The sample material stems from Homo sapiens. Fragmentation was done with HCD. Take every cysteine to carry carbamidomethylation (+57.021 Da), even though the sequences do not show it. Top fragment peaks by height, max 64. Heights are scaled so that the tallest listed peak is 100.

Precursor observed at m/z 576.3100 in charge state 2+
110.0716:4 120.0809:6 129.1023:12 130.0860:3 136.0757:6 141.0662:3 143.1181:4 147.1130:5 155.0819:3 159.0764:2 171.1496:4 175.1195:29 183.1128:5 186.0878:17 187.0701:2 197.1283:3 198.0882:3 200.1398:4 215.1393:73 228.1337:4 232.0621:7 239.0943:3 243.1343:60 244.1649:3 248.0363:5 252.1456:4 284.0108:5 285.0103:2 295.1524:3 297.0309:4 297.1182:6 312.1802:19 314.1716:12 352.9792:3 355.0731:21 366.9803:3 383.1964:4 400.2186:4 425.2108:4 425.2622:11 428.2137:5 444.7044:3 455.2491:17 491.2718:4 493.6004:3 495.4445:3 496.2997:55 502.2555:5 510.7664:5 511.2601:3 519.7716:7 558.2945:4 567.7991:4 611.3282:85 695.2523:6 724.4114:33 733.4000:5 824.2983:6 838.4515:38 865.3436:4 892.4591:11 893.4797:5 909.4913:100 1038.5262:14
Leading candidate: LEANIDAIHR
Assignment confidence: high, 99%
Competing matches: n/a
Mods: none
Chemical formula: C49H82N16O16
Monoisotopic mass: 1150.6095 Da
Mass error: -3.5 ppm
Explained intensity: 78%
Bonds covered: 9 of 9
Protein match: Cas scaffolding protein family member 4 (CASS4, Q9NQ75)
Protein's organism: Homo sapiens
Precursor neutral mass: 1150.605 Da
Identified fragments:
110.0716 4 H immonium
120.0809 6 n/a
129.1023 12 n/a
130.0860 3 n/a
136.0757 6 n/a
141.0662 3 n/a
143.1181 4 n/a
147.1130 5 n/a
155.0819 3 n/a
159.0764 2 DA-CO internal
171.1496 4 n/a
175.1195 29 y1
183.1128 5 n/a
186.0878 17 AN internal
187.0701 2 DA internal
197.1283 3 n/a
198.0882 3 n/a
200.1398 4 NI-CO internal
215.1393 73 a2
228.1337 4 NI internal
232.0621 7 n/a
239.0943 3 n/a
243.1343 60 b2
244.1649 3 n/a
248.0363 5 n/a
252.1456 4 n/a
284.0108 5 n/a
285.0103 2 n/a
295.1524 3 y2-NH3
297.0309 4 n/a
297.1182 6 n/a
312.1802 19 y2
314.1716 12 b3
352.9792 3 n/a
355.0731 21 n/a
366.9803 3 n/a
383.1964 4 n/a
400.2186 4 a4
425.2108 4 n/a
425.2622 11 y3
428.2137 5 b4
444.7044 3 n/a
455.2491 17 y8 2+
491.2718 4 n/a
493.6004 3 n/a
495.4445 3 n/a
496.2997 55 y4
502.2555 5 n/a
510.7664 5 y9-H2O 2+
511.2601 3 y9-NH3 2+
519.7716 7 y9 2+
558.2945 4 n/a
567.7991 4 prec-NH3 2+
611.3282 85 y5
695.2523 6 n/a
724.4114 33 y6
733.4000 5 n/a
824.2983 6 n/a
838.4515 38 y7
865.3436 4 n/a
892.4591 11 y8-NH3
893.4797 5 n/a
909.4913 100 y8
1038.5262 14 y9